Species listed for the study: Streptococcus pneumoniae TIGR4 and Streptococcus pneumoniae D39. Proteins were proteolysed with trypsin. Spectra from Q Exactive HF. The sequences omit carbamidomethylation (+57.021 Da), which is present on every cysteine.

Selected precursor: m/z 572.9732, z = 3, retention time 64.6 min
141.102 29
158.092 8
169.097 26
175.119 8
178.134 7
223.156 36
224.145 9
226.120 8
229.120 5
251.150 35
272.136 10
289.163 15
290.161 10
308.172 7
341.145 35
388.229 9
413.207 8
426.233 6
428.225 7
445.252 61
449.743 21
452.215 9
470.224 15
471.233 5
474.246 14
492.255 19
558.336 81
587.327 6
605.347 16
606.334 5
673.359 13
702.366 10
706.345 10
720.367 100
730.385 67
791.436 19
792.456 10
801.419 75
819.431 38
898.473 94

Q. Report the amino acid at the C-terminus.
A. Arginine (R)

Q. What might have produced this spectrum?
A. HIGPSLDVPAGDIGVGGR
Reliability: 99%

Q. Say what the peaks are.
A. 141.102 -> internal PA-CO; 158.092 -> y1-NH3; 169.097 -> internal PA; 175.119 -> y1; 223.156 -> a2; 226.120 -> internal PAG; 229.120 -> internal LD; 251.150 -> b2; 272.136 -> y3-NH3; 289.163 -> y3; 290.161 -> b3-H2O; 308.172 -> b3; 341.145 -> internal PAGD; 388.229 -> y4; 428.225 -> y5-NH3; 445.252 -> y5; 449.743 -> y10²⁺; 474.246 -> b5-H2O; 492.255 -> b5; 558.336 -> y6; 587.327 -> b6-H2O; 605.347 -> b6; 673.359 -> y7; 702.366 -> b7-H2O; 720.367 -> b7; 730.385 -> y8; 791.436 -> a8; 801.419 -> y9; 819.431 -> b8; 898.473 -> y10

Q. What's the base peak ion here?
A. The ion b7 accounts for m/z 720.367: the first 7 residues (HIGPSLD), charge 1+.

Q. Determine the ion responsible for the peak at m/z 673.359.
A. Ion y7 is the peak at m/z 673.359: the last 7 residues (DIGVGGR), charge 1+.

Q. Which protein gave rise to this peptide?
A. Glutamate dehydrogenase (gdhA, A0A0H2ZR49, Streptococcus pneumoniae), residues 158 to 175.

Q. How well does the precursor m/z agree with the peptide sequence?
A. The calculated m/z equals 572.9724; accordingly, the error equals +1.3 ppm.